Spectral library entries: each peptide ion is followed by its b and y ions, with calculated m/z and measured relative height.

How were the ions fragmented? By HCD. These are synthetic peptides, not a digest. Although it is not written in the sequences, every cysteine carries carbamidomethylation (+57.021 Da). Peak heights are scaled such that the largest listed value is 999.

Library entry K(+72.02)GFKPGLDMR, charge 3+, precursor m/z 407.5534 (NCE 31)
> 175.119 620 y1
> 258.145 289 b2
> 267.158 40 b4^2+
> 306.159 849 y2
> 315.684 79 b5^2+
> 344.676 78 y6^2+
> 400.737 38 b7^2+
> 405.213 217 b3
> 408.723 139 y7^2+
> 421.186 257 y3
> 458.250 192 b8^2+
> 510.768 247 y9^2+
> 534.270 63 y4
> 591.292 217 y5
> 687.382 85 b6
> 688.345 999 y6
> 816.440 26 y7

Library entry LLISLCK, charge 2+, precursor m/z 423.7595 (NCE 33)
> 147.113 340 y1
> 227.175 371 b2
> 307.143 999 y2
> 420.228 283 y3
> 507.260 674 y4
> 620.344 747 y5
> 733.428 194 y6

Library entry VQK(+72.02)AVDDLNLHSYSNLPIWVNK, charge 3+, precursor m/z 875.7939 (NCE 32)
> 147.113 263 y1
> 228.134 999 b2
> 261.156 733 y2
> 360.224 331 y3
> 378.724 36 y6^2+
> 428.250 830 b3
> 435.266 17 y7^2+
> 471.251 20 b8^2+
> 492.287 14 y8^2+
> 499.287 175 b4
> 528.272 8 b9^2+
> 546.303 412 y4
> 598.356 35 b5
> 617.335 3 y10^2+
> 653.344 25 b11^2+
> 659.388 40 y5
> 713.383 70 b6
> 729.380 154 y12^2+
> 756.440 597 y6
> 778.391 39 b13^2+
> 785.922 10 y13^2+
> 821.907 82 b14^2+
> 828.410 46 b7
> 842.944 73 y14^2+
> 869.524 46 y7
> 878.929 40 b15^2+
> 899.486 124 y15^2+
> 941.494 61 b8
> 956.999 82 y16^2+
> 983.567 51 y8
> 1014.513 119 y17^2+
> 1040.539 31 b18^2+
> 1055.537 56 b9
> 1064.047 306 y18^2+
> 1070.599 108 y9
> 1099.566 260 y19^2+
> 1133.579 20 b19^2+
> 1168.621 3 b10
> 1199.624 734 y20^2+
> 1233.663 79 y10
> 1263.653 22 y21^2+
> 1320.695 234 y11
> 1457.754 117 y12
> 1570.838 25 y13
> 1642.807 84 b14
> 1684.881 11 y14
> 1756.850 7 b15
> 1797.965 20 y15